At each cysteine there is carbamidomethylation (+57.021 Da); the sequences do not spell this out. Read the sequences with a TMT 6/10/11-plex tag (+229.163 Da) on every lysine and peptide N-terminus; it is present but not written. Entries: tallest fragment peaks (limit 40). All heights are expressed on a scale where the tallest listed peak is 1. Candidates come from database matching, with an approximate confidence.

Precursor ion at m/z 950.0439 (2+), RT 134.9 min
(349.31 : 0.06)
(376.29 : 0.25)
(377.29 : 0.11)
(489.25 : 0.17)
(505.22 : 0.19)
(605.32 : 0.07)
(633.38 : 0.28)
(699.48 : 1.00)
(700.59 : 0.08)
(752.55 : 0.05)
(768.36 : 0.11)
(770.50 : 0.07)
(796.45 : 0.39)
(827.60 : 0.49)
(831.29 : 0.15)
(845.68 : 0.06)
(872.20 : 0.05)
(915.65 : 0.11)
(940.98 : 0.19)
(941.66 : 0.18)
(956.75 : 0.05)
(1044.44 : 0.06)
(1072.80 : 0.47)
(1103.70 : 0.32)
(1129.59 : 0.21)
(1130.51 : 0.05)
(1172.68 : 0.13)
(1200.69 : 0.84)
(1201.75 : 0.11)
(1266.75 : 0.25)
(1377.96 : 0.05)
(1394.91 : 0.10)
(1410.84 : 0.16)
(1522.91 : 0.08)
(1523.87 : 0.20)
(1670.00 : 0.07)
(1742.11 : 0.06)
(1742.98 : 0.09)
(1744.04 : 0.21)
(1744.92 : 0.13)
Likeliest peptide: FQQYFEGAPLLK
Estimated probability: 99%
Mods: only the fixed ones; Theoretical neutral mass: 1898.0708 Da; Precursor mass error: +1.3 ppm; Intensity explained: 79%; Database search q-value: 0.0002; From protein: RNA helicase (PAPYR_278, A0ABQ8UVB4); Protein positions: 1264-1275; Precursor neutral mass: 1898.073 Da; Order taken from the database: P9-L10
Explained peaks: a1 349.31, y1 376.29, b1 377.29, y2 489.25, b2 505.22, a3 605.32, b3 633.38, y4 699.48, y4 iso1 700.59, y5-H2O 752.55, a4 768.36, y5 770.50, b4 796.45, y6 827.60, a5 915.65, precursor-H2O 2+ 940.98, y7 956.75, y8 1103.70, b7 1129.59, b7 iso1 1130.51, a8 1172.68, b8 1200.69, b8 iso1 1201.75, y9 1266.75, y10 1394.91, b10 1410.84, y11 1522.91, b11 1523.87

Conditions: Organism of origin: Paratrimastix pyriformis. The sample: material: cells; tmt channels: differential centrifugation subcellular fractions (LOPIT). Protein cleavage by trypsin. Data were collected with CID fragmentation on Orbitrap Fusion. Fragments were measured at unit resolution, so match them within 0.5 m/z.